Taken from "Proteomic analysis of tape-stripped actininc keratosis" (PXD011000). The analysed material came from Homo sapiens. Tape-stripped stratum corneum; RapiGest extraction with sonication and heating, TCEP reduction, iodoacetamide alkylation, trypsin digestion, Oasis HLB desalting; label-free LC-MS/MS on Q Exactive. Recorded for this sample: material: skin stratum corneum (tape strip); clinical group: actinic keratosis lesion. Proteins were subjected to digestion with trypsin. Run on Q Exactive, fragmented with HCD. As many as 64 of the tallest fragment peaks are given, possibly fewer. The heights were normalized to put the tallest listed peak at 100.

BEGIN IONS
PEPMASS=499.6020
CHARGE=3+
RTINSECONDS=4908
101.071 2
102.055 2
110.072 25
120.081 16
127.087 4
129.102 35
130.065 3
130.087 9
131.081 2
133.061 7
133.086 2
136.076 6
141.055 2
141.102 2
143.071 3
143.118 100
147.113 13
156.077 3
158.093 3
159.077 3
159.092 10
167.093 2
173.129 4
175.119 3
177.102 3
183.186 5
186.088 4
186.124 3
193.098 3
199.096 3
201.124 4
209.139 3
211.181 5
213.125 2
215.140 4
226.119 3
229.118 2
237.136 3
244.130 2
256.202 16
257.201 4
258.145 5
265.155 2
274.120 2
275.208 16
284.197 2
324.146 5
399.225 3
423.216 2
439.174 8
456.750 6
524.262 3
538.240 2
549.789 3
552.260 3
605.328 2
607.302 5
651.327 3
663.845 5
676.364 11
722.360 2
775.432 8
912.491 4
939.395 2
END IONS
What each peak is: 143.118 [a1], 129.102 [y1-H2O], 110.072 [imm H], 256.202 [a2], 275.208 [y2], 147.113 [y1], 676.364 [y6], 159.092 [imm W], 130.087 [y1-NH3], 775.432 [y7], 439.174 [int DWH], 456.750 [y8++], 607.302 [y10++], 324.146 [int WH], 663.845 [y11++], 201.124 [int LD-CO], 912.491 [y8], 186.088 [int AN], 399.225 [b3], 158.093 [int AN-CO], 549.789 [y9++], 552.260 [int LDWH], 237.136 [int HV], 209.139 [int HV-CO], 605.328 [y5], 722.360 [b5], 229.118 [int LD], 538.240 [int DWHV], 423.216 [int WHV], 244.130 [int DK], 284.197 [b2]
Candidates, best first:
1) [+57.0215]-ILDWHVANTDKK (confidence 0.90)
PTMs: carbamidomethylation on the N-terminus | Elemental formula: C67H105N19O20 | Calculated monoisotopic mass: 1495.7783 Da | Mass error: +3.9 ppm | Share of listed intensity explained: 73% | Bonds covered: 9 of 11 | Protein: Transaldolase (TALDO1, P37837) | Location: 193-204 | Residues whose order the peaks leave open: N8-D10